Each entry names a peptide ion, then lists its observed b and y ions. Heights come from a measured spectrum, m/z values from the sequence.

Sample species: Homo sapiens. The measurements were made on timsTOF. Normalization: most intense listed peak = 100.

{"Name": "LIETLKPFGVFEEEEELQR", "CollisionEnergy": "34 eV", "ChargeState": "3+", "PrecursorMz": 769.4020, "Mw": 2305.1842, "productMz": [356.218,416.262,457.266,545.304,549.832,570.350,604.775,654.309,674.347,698.445,795.497,803.389,804.881,816.930,868.928,881.451,925.470,932.432,975.994,999.587,1040.515,1061.475,1098.656,1208.543,1245.724], "height": [45,56,31,38,63,23,100,55,50,53,32,62,41,34,41,58,63,10,23,31,54,43,85,5,33], "annotation": ["b3","y3","b4","y4","b10²⁺","b5","y9²⁺","y10²⁺","y5","b6","b7","y6","y13²⁺","b14²⁺","y14²⁺","b15²⁺","y15²⁺","y7","y16²⁺","b9","y17²⁺","y8","b10","y9","b11"]}

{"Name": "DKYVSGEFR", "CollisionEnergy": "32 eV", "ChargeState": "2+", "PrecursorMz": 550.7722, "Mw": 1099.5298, "productMz": [322.187,407.193,451.230,506.261,508.251,593.293,595.283,694.352,857.415], "height": [51,65,55,25,43,58,88,80,100], "annotation": ["y2","b3","y3","b4","y4","b5","y5","y6","y7"]}

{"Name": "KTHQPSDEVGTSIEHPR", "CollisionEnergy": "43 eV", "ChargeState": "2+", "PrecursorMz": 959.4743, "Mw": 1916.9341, "productMz": [367.209,409.231,495.267,794.379,995.527,1124.569,1239.596,1551.740], "height": [28,53,100,19,69,25,18,34], "annotation": ["b3","y3","b4","b7","y9","y10","y11","y14"]}

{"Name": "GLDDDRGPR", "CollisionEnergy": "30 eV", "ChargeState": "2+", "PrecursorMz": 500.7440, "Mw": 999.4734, "productMz": [272.172,329.193,485.294,516.194,672.295,729.316,826.369,830.375], "height": [100,61,44,52,67,42,29,57], "annotation": ["y2","y3","y4","b5","b6","b7","b8","y7"]}

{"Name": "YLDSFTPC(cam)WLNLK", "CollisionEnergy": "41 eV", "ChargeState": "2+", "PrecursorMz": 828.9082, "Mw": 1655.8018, "productMz": [277.155,374.240,392.182,479.214,487.324,626.282,673.403,727.330,833.434,930.487,1031.534,1178.603,1380.662,1493.746], "height": [78,96,55,13,52,38,23,66,42,52,59,52,19,100], "annotation": ["b2","y3","b3","b4","y4","b5","y5","b6","y6","y7","y8","y9","y11","y12"]}

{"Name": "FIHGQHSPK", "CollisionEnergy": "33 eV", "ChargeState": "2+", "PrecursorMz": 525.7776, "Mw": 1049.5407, "productMz": [244.166,331.198,398.219,468.257,583.299,596.315,653.337,790.395,807.390], "height": [44,69,54,65,60,35,100,53,47], "annotation": ["y2","y3","b3","y4","b5","y5","y6","y7","b7"]}

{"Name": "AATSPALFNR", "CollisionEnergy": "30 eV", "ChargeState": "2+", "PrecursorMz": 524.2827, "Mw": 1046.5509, "productMz": [244.129,289.162,436.230,499.251,549.314,620.352,717.404,759.404,804.436,873.446,905.484,976.521], "height": [6,3,8,8,14,23,100,2,18,4,14,3], "annotation": ["b3","y2","y3","b6","y4","y5","y6","b8","y7","b9","y8","y9"]}

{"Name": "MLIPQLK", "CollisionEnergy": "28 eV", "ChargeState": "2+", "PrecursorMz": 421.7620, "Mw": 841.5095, "productMz": [245.132,260.197,388.255,455.269,485.308,598.392,711.476], "height": [27,29,42,27,100,64,26], "annotation": ["b2","y2","y3","b4","y4","y5","y6"]}

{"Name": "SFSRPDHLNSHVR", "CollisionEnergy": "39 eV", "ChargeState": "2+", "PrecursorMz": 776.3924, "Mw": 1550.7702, "productMz": [322.140,690.321,827.379,862.464,1074.544,1377.666], "height": [84,83,47,100,23,31], "annotation": ["b3","b6","b7","y7","y9","b12"]}

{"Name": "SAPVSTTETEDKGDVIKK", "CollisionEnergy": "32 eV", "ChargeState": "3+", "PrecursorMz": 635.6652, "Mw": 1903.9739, "productMz": [566.814,659.409,775.899,787.504,825.433,873.960], "height": [89,30,17,40,100,50], "annotation": ["y10²⁺","y6","y14²⁺","y7","y15²⁺","y16²⁺"]}